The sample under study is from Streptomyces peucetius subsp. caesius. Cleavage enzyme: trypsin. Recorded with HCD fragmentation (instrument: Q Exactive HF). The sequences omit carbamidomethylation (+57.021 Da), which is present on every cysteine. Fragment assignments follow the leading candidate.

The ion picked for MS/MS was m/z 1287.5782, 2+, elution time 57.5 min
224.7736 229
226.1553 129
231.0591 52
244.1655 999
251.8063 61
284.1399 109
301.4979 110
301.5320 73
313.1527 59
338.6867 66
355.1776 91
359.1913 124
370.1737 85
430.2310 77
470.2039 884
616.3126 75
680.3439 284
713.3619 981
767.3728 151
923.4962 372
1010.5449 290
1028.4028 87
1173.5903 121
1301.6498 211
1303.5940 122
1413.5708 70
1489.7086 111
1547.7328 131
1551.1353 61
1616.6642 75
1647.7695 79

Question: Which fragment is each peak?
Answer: {"y2": 244.1655, "y3": 359.1913, "y4": 430.2310, "y5": 616.3126, "y6": 713.3619, "y8": 923.4962, "y10": 1173.5903, "y12": 1301.6498, "y14": 1489.7086, "y16": 1647.7695, "b10": 1028.4028, "y2-H2O": 226.1553, "int(DD)": 231.0591, "int(PW)": 284.1399, "int(PNT)": 313.1527, "int(PWA)": 355.1776, "int(GPNT)": 370.1737, "int(PWAD)": 470.2039}

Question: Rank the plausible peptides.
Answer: ALDDDEGPNTGGMGAYSPLPWADPK (0.99)

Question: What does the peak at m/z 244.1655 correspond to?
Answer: Ion: y2. m/z: 244.1655. Corresponds to the last 2 residues (PK), charge 1+.

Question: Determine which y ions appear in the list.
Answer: y2, y3, y4, y5, y6, y8, y10, y12, y14 and y16.

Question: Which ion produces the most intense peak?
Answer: The identity of the m/z 244.1655 peak is y2: the last 2 residues (PK), charge 1+.

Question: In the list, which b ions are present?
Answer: b10.